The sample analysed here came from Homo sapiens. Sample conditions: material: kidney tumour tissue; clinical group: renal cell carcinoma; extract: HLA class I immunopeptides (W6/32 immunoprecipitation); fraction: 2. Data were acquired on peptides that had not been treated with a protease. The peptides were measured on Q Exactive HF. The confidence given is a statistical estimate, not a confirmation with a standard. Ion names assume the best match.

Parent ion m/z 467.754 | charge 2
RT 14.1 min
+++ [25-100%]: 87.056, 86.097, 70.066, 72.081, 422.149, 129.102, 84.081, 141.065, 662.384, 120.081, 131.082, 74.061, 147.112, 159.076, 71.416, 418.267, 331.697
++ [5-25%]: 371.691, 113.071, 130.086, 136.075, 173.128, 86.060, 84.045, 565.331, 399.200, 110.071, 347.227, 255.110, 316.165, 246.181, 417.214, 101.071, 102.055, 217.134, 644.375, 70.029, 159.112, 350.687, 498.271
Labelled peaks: 147.112 -> y1 | 246.181 -> y2 | 347.227 -> y3 | 418.267 -> y4 | 565.331 -> y5 | 662.384 -> y6 | 331.697 -> y6^2 | 159.076 -> b2 | 129.102 -> y1-H2O | 130.086 -> y1-NH3 | 644.375 -> y6-H2O | 141.065 -> b2-H2O | 255.110 -> b3-H2O | 131.082 -> a2 | 316.165 -> internal PFA | 417.214 -> internal PFAT | 70.066 -> immonium P | 72.081 -> immonium V | 74.061 -> immonium T | 84.081 -> immonium K-NH3 | 87.056 -> immonium N | 120.081 -> immonium F
Putative peptide: GTNPFATVK
Assignment confidence: 99%
Mods: none | Theoretical neutral mass: 933.4920 Da | Share of listed intensity explained: 66% | Bonds covered: 7 of 8 | From protein: BAR/IMD domain-containing adapter protein 2-like 2 (BAIAP2L2, Q6UXY1) | Precursor neutral mass: 933.493 Da